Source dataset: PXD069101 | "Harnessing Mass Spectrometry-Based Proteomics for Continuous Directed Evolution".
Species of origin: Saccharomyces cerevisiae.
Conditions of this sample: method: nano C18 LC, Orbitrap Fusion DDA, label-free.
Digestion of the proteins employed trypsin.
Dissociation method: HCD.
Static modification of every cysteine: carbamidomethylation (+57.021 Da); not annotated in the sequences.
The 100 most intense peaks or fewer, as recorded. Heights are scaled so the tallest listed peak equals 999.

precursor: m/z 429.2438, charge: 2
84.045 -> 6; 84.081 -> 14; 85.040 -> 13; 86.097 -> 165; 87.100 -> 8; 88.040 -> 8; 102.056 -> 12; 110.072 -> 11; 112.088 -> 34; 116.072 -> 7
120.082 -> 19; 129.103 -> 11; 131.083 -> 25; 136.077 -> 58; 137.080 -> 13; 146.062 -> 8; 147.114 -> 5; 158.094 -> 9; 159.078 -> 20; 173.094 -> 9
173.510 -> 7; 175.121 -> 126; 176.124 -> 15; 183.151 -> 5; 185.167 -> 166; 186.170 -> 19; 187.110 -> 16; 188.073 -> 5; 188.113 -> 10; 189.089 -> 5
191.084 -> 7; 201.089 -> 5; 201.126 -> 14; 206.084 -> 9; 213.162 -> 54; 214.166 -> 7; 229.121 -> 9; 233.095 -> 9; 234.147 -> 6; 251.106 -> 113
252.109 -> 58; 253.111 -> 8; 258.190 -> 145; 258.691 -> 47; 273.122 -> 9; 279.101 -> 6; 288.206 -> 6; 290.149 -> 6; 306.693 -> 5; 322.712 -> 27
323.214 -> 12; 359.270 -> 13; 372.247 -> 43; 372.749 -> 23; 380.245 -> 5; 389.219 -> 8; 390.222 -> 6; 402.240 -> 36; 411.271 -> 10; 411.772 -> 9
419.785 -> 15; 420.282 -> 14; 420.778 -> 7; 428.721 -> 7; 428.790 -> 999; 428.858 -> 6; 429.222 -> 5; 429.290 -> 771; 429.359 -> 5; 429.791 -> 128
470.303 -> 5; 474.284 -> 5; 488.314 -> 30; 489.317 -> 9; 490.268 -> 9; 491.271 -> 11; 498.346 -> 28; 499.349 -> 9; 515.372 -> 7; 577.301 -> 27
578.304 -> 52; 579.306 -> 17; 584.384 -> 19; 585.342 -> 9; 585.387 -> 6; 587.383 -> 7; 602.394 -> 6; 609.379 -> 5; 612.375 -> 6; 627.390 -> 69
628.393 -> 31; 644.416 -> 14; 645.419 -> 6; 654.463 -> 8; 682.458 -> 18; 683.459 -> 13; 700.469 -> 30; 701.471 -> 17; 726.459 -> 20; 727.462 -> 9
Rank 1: SASPLPASK
Assignment confidence: 0.70
Lower-ranked matches: none of these (confidence 0.30)
Precursor neutral mass: 856.473 Da
Fragment ions: 147.11 = y1 +K | 234.15 = y2 +S | 402.24 = y4 +PA | 612.38 = y6 +PL | 306.69 = y6^2 | 159.08 = b2 +SA | 129.10 = y1-H2O | 131.08 = a2 | 84.08 = K-NH3 immonium | 86.10 = L/I immonium | 87.10 = L/I immonium iso1